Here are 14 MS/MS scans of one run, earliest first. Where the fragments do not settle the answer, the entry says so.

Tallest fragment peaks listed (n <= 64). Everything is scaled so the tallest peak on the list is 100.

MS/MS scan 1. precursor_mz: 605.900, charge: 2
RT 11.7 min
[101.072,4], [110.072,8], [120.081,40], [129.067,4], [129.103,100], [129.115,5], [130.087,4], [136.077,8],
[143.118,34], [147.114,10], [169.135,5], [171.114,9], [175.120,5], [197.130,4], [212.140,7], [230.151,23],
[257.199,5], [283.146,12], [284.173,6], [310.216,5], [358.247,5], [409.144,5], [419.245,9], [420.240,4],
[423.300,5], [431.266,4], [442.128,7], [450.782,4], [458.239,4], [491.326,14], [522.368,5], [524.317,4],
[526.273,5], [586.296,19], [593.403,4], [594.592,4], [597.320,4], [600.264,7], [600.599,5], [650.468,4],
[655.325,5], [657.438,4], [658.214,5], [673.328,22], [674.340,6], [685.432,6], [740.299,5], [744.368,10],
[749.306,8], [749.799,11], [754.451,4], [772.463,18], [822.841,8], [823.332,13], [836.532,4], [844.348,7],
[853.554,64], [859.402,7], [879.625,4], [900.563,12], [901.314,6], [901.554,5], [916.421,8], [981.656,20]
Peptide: TKKPVLLVANK 99%
Chemical formula: C56H103N15O14; Protein: GTPase Der (der, A0A1M6HI65); Residues: 111-121; Order not fixed by the main ion series: T1-K2, P4-V5, A9-N10
Annotation:
- y1+, 147.114
- y4+, 431.266
- y6+, 657.438
- y8+, 853.554
- y9+, 981.656
- y9++, 491.326
- b2+, 230.151
- b3+, 358.247
- b8+, 879.625
- y1-H2O+, 129.103
- y1-NH3+, 130.087
- y8-NH3+, 836.532
- b2-H2O+, 212.140
- PVL internal, 310.216
- PVLL internal, 423.300
- PVLLV internal, 522.368
- PVLLVA internal, 593.403
Another precursor seems to contribute: YFKSPEIAKK, charge 2, m/z 605.85; its peaks: b4+ 526.273, y6+ 685.432, y7+ 772.463, y8+ 900.563

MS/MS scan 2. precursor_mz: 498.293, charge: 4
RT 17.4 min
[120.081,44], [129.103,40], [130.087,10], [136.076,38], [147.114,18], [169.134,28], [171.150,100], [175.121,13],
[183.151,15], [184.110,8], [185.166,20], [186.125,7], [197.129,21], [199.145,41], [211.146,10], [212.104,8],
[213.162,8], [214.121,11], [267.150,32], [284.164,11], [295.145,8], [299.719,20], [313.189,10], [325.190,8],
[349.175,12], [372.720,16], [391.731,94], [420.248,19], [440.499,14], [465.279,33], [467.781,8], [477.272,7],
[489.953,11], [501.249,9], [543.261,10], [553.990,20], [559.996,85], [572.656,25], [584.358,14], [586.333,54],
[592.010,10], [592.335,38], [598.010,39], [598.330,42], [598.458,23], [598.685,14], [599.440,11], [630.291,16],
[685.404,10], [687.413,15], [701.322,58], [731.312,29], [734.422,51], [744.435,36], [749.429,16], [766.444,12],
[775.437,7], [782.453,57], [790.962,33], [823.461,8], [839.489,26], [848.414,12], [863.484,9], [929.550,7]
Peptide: VVNPLGRPLDGKGPIKSDK 99%
Chemical formula: C88H152N26O26; Protein: ATP synthase subunit alpha (atpA, A0A1M6HP06); Residues: 111-129; Order not fixed by the main ion series: G6-D10, G11-K12, P14-I15, S17-D18
Annotation:
- y1+, 147.114
- y3+, 349.175
- y4+, 477.272
- y6+, 687.413
- y7+, 744.435
- y7++, 372.720
- y9+, 929.550
- y9++, 465.279
- y14++, 734.422
- y14+++, 489.953
- y15++, 790.962
- y16++, 839.489
- y16+++, 559.996
- y16++++, 420.248
- y17+++, 598.010
- b2+, 199.145
- b3+, 313.189
- y1-H2O+, 129.103
- y1-NH3+, 130.087
- y15-NH3++, 782.453
- a2+, 171.150
- NPL internal, 325.190

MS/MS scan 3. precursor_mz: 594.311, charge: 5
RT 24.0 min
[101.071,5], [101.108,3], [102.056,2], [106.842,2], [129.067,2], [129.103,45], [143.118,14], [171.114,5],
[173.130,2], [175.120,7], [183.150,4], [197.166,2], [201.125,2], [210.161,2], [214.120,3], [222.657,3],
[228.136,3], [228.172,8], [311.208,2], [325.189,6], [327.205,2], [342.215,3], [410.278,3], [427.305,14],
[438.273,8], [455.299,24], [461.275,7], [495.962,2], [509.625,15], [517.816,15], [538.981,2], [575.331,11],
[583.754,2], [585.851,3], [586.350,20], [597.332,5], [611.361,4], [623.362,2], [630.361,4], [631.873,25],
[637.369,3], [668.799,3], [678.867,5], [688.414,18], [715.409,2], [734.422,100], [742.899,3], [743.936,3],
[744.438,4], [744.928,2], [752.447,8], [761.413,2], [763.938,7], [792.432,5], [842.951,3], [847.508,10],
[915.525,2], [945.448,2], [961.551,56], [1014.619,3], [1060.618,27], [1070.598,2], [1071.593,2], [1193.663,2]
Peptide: GLM(+15.99)TTVHSYTNDQQILDLPHKDLRR 90%
Chemical formula: C127H207N39O41S; Order not fixed by the main ion series: G1-L2, M3-D12, P19-D22, L23-R24
Annotation:
- y1+, 175.120
- y3++, 222.657
- y7++, 461.275
- y8++, 517.816
- y9++, 575.331
- y10++, 631.873
- y11++, 688.414
- y12++, 752.447
- b2+, 171.114
- b12++, 668.799
- y10-NH3++, 623.362
- y12-NH3++, 743.936
- a2+, 143.118
- immonium Q, 101.071
- immonium K, 101.108
- y12-NH3++ M+1, 744.438
Another precursor seems to contribute: KVNIPSYLVR, charge 2, m/z 594.86; its peaks: b2+ 228.172, b3+ 342.215, b4+ 455.299, y5+ 637.369, y6+ 734.422, y7+ 847.508, y8+ 961.551, y9+ 1060.618

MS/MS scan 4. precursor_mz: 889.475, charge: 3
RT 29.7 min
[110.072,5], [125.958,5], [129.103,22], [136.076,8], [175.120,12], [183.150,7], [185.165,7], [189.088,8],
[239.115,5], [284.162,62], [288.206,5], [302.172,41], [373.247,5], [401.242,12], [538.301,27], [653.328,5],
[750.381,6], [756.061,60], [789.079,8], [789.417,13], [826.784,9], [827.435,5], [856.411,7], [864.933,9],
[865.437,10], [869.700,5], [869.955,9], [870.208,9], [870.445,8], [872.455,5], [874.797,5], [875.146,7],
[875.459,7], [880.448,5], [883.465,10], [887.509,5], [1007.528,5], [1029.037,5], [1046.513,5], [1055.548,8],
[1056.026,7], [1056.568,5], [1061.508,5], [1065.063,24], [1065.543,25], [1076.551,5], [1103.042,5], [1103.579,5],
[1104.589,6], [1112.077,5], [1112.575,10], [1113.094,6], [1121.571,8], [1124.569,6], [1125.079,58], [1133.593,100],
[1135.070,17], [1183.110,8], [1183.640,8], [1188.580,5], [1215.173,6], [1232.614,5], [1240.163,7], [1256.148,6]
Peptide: STLVPIVVEQTNRGERAYDIYSR 90%
Chemical formula: C116H188N34O38; Order not fixed by the main ion series: S1-T2, P5-E9, Q10-T11, N12-Y18, I20-S22
Annotation:
- y1+, 175.120
- y4+, 538.301
- y5+, 653.328
- y12++, 750.381
- y14++, 864.933
- y19++, 1133.593
- y20++, 1183.110
- y21+++, 826.784
- b2+, 189.088
- b3+, 302.172
- b4+, 401.242
- b18++, 1007.528
- b19++, 1065.063
- y14-NH3++, 856.411
- y18-NH3++, 1076.551
- y19-H2O++, 1124.569
- y19-NH3++, 1125.079
- b3-H2O+, 284.162
- b20-H2O++, 1112.575
- b20-NH3++, 1113.094
- a4+, 373.247
- prec-H2O+++, 883.465
- immonium Y, 136.076
- y14++ M+1, 865.437

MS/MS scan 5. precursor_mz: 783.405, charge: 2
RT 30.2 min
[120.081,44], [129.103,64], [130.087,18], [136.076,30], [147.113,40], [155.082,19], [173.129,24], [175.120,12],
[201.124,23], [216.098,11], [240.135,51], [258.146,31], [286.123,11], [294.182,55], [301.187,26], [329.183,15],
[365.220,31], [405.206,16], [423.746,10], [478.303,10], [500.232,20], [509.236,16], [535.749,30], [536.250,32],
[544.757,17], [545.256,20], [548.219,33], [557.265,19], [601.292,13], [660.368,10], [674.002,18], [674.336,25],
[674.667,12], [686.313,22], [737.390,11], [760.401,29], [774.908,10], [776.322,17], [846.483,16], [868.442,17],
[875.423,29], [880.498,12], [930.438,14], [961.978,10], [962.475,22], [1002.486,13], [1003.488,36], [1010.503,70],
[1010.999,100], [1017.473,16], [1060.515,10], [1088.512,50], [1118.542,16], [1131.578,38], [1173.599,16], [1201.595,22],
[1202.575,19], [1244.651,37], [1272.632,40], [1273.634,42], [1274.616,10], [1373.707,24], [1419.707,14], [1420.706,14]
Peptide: VARDDEPFSALAFK 99%
Chemical formula: C71H108N18O22; Protein: Elongation factor G (fusA, A0A1M6LYS9); Residues: 301-314; Order not fixed by the main ion series: V1-D5, P7-F8
Annotation:
- y1+, 147.113
- y2+, 294.182
- y3+, 365.220
- y4+, 478.303
- y8+, 880.498
- b5+, 557.265
- b6+, 686.313
- b8+, 930.438
- b9+, 1017.473
- b9++, 509.236
- b10+, 1088.512
- b10++, 544.757
- b11+, 1201.595
- b11++, 601.292
- b12+, 1272.632
- b13+, 1419.707
- y1-H2O+, 129.103
- y1-NH3+, 130.087
- b9-H2O++, 500.232
- b10-H2O++, 535.749
- b10-NH3++, 536.250
- a10+, 1060.515
- a11+, 1173.599
- immonium F, 120.081
- b10++ M+1, 545.256
- b12+ M+1, 1273.634
- b13+ M+1, 1420.706

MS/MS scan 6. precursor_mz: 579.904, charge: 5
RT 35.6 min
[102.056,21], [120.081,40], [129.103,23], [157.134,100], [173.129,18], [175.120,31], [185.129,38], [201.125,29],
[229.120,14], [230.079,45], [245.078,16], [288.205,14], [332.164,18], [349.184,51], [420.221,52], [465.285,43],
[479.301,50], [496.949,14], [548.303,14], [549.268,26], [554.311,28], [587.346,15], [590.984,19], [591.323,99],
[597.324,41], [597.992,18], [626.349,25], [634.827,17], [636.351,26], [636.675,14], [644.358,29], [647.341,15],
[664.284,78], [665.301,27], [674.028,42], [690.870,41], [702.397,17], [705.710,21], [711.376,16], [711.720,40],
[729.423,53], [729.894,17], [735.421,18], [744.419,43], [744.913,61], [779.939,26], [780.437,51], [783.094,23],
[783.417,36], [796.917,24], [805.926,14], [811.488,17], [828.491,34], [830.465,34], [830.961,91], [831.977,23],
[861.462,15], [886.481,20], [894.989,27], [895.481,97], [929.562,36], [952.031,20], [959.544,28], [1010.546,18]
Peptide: LSDRYITDRFLPDKAIDLVDEASSR 90%
Chemical formula: C126H203N35O43; Order not fixed by the main ion series: L1-S2, D3-L11, P12-D13, K14-A15, I16-D17
Annotation:
- y1+, 175.120
- y3+, 349.184
- y4+, 420.221
- y5+, 549.268
- y6+, 664.284
- b2+, 201.125
- b11++, 690.870
- b13++, 796.917
- b15+++, 597.992
- b17++, 1010.546
- b17+++, 674.028
- b18+++, 711.720
- b20+++, 783.094
- y3-NH3+, 332.164
- y15-H2O++, 805.926
- a2+, 173.129
- immonium E, 102.056
- immonium F, 120.081

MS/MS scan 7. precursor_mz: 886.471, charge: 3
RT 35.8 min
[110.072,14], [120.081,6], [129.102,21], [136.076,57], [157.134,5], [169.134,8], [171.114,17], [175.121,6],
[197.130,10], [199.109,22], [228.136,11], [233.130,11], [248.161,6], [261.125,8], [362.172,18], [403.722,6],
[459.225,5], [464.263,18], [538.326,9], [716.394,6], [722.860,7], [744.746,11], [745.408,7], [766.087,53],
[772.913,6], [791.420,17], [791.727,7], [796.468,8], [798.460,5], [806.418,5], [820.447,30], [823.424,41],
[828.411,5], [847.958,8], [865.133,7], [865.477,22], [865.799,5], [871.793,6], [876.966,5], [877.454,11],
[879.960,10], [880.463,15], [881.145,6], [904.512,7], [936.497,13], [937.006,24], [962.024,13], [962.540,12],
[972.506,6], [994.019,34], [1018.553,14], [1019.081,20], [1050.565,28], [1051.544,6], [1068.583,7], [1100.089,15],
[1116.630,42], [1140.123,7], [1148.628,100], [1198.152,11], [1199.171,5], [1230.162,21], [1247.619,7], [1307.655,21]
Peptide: TPYPVIDLLPEQKELDRLGGTM(+15.99)R 90%
Chemical formula: C117H193N31O37S; Protein: CTP synthase (pyrG, A0A1M6KBS1); Residues: 410-432; Order not fixed by the main ion series: T1-P2, P10-D16, R17-M22
Annotation:
- y1+, 175.121
- y7+, 806.418
- y7++, 403.722
- y14++, 823.424
- y15++, 879.960
- y16++, 936.497
- y17++, 994.019
- y18++, 1050.565
- y19++, 1100.089
- y20++, 1148.628
- y20+++, 766.087
- y21++, 1230.162
- b2+, 199.109
- b3+, 362.172
- b4+, 459.225
- y14-CH4SO++, 791.420
- y16-CH4SO++, 904.512
- y17-CH4SO++, 962.024
- y20-CH4SO++, 1116.630
- y20-NH3++, 1140.123
- y21-CH4SO++, 1198.152
- a2+, 171.114
- prec-H2O+++, 880.463
- PV-CO internal, 169.134
- PV internal, 197.130
- LGG internal, 228.136
- PY-CO internal, 233.130
- PY internal, 261.125
- PVIDL internal, 538.326
- immonium Y, 136.076
- y16++ M+1, 937.006

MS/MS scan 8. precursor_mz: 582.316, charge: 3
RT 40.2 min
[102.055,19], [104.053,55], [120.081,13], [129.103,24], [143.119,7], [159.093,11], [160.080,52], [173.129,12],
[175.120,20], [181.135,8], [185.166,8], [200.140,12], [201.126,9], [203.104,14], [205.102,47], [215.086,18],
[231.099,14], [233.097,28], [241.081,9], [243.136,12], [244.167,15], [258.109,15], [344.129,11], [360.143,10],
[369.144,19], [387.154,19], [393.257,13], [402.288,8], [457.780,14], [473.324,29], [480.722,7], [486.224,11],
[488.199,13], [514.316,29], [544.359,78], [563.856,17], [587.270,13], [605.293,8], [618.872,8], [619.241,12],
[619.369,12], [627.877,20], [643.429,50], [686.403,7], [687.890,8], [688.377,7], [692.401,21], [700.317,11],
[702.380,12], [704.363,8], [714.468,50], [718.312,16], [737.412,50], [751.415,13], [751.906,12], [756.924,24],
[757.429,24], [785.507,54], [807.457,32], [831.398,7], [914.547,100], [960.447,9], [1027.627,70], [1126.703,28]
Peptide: MTEEQVIEAAVAAVKR 99%
Chemical formula: C74H129N21O25S; Protein: 2-isopropylmalate synthase (leuA, A0A1M6E579); Residues: 113-128; Order not fixed by the main ion series: V14-K15
Annotation:
- y1+, 175.120
- y3+, 402.288
- y4+, 473.324
- y5+, 544.359
- y6+, 643.429
- y7+, 714.468
- y8+, 785.507
- y8++, 393.257
- y9+, 914.547
- y9++, 457.780
- y10+, 1027.627
- y10++, 514.316
- y11+, 1126.703
- y11++, 563.856
- y12++, 627.877
- y13++, 692.401
- y14++, 756.924
- y15++, 807.457
- b2+, 233.097
- b5+, 619.241
- b6+, 718.312
- b7+, 831.398
- b8+, 960.447
- y12-H2O++, 618.872
- y12-NH3++, 619.369
- b2-H2O+, 215.086
- b3-H2O+, 344.129
- a2+, 205.102
- TE-CO internal, 203.104
- TE internal, 231.099
- IE internal, 243.136
- EQ internal, 258.109
- TEE internal, 360.143
- EEQ-H2O internal, 369.144
- EEQ internal, 387.154
- EEQV internal, 486.224
- TEEQ internal, 488.199
- immonium E, 102.055
- immonium M, 104.053
- y14++ M+1, 757.429

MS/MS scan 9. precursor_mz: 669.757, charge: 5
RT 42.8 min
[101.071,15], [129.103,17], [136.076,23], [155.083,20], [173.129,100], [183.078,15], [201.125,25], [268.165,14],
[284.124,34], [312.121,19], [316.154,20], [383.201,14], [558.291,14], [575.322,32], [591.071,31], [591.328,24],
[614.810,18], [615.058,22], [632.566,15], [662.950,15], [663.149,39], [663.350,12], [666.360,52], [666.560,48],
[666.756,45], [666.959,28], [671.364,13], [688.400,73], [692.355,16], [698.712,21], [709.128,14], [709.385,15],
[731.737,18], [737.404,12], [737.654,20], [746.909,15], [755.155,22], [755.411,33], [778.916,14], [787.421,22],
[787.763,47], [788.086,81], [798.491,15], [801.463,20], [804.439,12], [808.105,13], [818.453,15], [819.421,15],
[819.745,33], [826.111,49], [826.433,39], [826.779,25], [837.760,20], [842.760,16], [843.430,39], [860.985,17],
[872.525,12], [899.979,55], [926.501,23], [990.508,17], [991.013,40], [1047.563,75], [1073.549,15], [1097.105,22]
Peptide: QAEALRQQYLAEMQKAREEAQAIIQQATK 60%
Annotation:
- y5+, 575.322
- y6+, 688.400
- y8+, 872.525
- y14++, 778.916
- y1-H2O+, 129.103
- y5-NH3+, 558.291
- y6-NH3+, 671.364
- b2-NH3+, 183.078
- b3-NH3+, 312.121
- b12-H2O++, 692.355
- a1+, 101.071
- prec-NH3^5, 666.360
- immonium Y, 136.076
- prec-NH3^5 M+1, 666.560
- prec-NH3^5 M+2, 666.756
- prec-NH3^5 M+3, 666.959

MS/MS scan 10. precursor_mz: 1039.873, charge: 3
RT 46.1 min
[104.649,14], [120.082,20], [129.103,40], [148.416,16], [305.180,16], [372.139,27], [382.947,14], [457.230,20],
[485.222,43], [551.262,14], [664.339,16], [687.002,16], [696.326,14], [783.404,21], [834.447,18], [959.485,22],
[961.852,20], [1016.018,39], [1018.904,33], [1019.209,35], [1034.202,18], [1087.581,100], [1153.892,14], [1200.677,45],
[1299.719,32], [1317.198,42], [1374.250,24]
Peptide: M(+15.99)SHISTGGGASLEFLEGKVLPGVAVLMDTGK 90%
Chemical formula: C136H225N35O44S2; Protein: Phosphoglycerate kinase (pgk, A0A1M6C497); Residues: 365-395; Order not fixed by the main ion series: M1-S2, S5-F14, L15-K18, P21-V23, A24-V25, M27-D28, T29-K31
Annotation:
- y3+, 305.180
- y5+, 551.262
- y6+, 664.339
- y8+, 834.447
- y11+, 1087.581
- y12+, 1200.677
- y13+, 1299.719
- y27++, 1317.198
- y29+++, 961.852
- b3+, 372.139
- b4+, 485.222
- b14++, 696.326
- b19++, 959.485
- b20++, 1016.018
- y1-H2O+, 129.103
- a4+, 457.230
- prec-NH3+++, 1034.202
- immonium F, 120.082

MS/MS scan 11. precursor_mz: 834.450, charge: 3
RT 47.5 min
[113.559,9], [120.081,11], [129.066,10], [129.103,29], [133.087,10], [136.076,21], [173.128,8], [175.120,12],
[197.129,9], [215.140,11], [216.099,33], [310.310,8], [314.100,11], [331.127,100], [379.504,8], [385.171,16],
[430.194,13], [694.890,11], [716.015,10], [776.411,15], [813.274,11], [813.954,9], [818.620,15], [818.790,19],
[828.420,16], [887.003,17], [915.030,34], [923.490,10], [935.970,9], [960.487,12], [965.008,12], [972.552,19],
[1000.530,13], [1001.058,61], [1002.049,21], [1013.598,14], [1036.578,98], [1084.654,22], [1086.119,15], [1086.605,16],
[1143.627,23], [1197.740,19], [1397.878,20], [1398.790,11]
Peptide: TNDVAGDGTTTATVLAQAIVREGLK 90%
Chemical formula: C105H181N31O39; Order not fixed by the main ion series: T1-N2, G8-V14, A16-K25
Annotation:
- y10+, 1084.654
- y11+, 1197.740
- y18++, 915.030
- y19++, 972.552
- y20++, 1001.058
- y21++, 1036.578
- y22++, 1086.119
- y23++, 1143.627
- b2+, 216.099
- b3+, 331.127
- b4+, 430.194
- y1-H2O+, 129.103
- b3-NH3+, 314.100
- AG internal, 129.066

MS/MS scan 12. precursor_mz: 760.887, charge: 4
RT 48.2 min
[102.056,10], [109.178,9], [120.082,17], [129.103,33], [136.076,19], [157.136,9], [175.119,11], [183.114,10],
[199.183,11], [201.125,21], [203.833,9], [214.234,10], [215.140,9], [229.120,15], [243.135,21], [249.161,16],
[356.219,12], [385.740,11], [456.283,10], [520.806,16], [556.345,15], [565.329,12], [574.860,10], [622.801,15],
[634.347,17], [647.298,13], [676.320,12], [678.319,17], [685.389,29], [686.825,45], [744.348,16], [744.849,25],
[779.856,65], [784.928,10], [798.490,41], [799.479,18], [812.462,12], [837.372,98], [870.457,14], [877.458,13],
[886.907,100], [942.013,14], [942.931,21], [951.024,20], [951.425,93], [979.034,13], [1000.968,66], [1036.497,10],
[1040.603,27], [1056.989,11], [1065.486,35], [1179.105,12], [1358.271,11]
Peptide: IEKNTVLLEVEVDADQFSQAMDRAYR 99%
Chemical formula: C131H210N36O45S; Protein: Trigger factor (tig, A0A1M6IYP4); Residues: 8-33; Order not fixed by the main ion series: I1-E2, K3-V6, F17-D22, R23-Y25
Annotation:
- y1+, 175.119
- y4+, 565.329
- y10++, 622.801
- y11++, 686.825
- y12++, 744.348
- y13++, 779.856
- y14++, 837.372
- y15++, 886.907
- y16++, 951.425
- y17++, 1000.968
- y18++, 1065.486
- b2+, 243.135
- b6+, 685.389
- b8++, 456.283
- b9+, 1040.603
- b9++, 520.806
- y11-NH3++, 678.319
- a2+, 215.140
- TV-H2O internal, 183.114
- TV internal, 201.125
- EV internal, 229.120
- LLE internal, 356.219
- immonium E, 102.056
- immonium F, 120.082
- immonium Y, 136.076
- y12++ M+1, 744.849

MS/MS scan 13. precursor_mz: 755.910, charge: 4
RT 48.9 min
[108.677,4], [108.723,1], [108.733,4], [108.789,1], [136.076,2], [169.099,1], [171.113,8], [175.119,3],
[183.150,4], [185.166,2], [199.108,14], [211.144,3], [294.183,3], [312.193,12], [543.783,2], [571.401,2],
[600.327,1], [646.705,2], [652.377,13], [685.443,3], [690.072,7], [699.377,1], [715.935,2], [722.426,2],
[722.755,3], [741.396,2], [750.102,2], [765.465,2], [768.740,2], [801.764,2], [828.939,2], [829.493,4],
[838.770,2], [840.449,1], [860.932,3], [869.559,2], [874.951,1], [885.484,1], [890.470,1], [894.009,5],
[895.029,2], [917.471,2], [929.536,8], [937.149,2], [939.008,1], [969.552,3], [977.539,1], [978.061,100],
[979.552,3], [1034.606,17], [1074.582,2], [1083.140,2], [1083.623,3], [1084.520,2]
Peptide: YKELQDIIAILGM(+15.99)EELSDEDKLIVAR 60%
Annotation:
- y1+, 175.119
- y5+, 571.401
- y15++, 860.932
- y16++, 917.471
- b7+, 890.470
- b9+, 1074.582
- immonium Y, 136.076

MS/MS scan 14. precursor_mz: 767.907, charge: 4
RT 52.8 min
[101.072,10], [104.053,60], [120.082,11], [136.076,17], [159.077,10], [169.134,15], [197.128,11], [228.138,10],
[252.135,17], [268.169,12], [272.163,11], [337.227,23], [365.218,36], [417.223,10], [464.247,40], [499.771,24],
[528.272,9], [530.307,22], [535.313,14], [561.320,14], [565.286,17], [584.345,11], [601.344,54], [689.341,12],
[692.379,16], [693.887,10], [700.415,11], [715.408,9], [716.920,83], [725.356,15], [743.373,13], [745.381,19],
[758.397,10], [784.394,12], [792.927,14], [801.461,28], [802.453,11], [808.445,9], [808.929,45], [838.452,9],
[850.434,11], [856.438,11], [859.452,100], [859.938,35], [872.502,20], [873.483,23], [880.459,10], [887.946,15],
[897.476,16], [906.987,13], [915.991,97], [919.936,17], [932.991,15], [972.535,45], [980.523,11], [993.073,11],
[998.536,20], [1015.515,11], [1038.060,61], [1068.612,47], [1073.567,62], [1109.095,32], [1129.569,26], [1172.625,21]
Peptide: SGPLSGVDALYSMVQMPPGIPVATVAINGAR 90%
Chemical formula: C135H222N36O41S2; Protein: N5-carboxyaminoimidazole ribonucleotide mutase (purE, A0A1M6IVV6); Residues: 91-121; Order not fixed by the main ion series: S1-A9, Y11-M16, P17-I20, P21-V22, N28-R31
Annotation:
- y4+, 417.223
- y5+, 530.307
- y6+, 601.344
- y7+, 700.415
- y8+, 801.461
- y9+, 872.502
- y11+, 1068.612
- y15++, 716.920
- b9+, 784.394
- b10+, 897.476
- b12-H2O+, 1129.569
- PPG internal, 252.135
- GPL internal, 268.169
- VAT internal, 272.163
- PPGI internal, 365.218
- immonium Q, 101.072
- immonium M, 104.053
- immonium Y, 136.076

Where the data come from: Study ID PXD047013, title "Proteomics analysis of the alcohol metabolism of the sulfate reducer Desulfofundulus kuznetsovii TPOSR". The origin of the sample is Desulfofundulus sp. TPOSR. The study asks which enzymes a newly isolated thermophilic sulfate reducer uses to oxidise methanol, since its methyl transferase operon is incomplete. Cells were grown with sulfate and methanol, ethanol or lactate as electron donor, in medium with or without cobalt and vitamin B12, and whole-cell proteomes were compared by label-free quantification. Conditions of this sample: strain: TPOSR (DSM 110707); genome: GCF_011393055.1; material: cells; treatment: lactate (20 mM) as electron donor; time: mid-exponential phase. The proteins had been digested by trypsin. Instrument and fragmentation method: Orbitrap Exploris 480, HCD.